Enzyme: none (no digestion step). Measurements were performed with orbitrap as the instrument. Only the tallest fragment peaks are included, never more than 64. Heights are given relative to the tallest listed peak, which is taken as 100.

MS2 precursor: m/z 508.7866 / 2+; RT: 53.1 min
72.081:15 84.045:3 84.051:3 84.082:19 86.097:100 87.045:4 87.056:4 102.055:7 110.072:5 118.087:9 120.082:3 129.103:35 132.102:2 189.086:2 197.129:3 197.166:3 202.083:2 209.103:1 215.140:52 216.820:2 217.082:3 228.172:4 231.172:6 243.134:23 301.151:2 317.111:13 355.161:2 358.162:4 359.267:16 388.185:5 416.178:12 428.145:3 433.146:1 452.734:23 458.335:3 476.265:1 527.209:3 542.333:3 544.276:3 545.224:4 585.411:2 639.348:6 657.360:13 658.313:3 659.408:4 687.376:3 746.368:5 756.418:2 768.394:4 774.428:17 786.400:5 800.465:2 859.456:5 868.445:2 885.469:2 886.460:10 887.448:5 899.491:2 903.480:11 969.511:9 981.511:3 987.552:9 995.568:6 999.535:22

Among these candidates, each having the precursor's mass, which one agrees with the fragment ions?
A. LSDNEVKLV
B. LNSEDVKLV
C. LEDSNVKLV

C, sequence LEDSNVKLV.

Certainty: 99%
Peak identities:
- imm L/I, 86.097
- a2, 215.140
- b2, 243.134
- imm K-NH3, 84.082
- y7, 774.428
- y3, 359.267
- imm V, 72.081
- internal-DSN, 317.111
- internal-DSNV, 416.178
- y8, 903.480
- y8-NH3, 886.460
- y1, 118.087
- imm E, 102.055
- y2, 231.172
- b7, 786.400
- b7-H2O, 768.394
- y6, 659.408
- imm N, 87.056
- b3, 358.162
- internal-VK, 228.172
- b6, 658.313
- imm E-H2O, 84.045
- y4, 458.335
- internal-SNV, 301.151
- internal-SN, 202.083
- b8, 899.491
- y8-H2O, 885.469
- y7-H2O, 756.418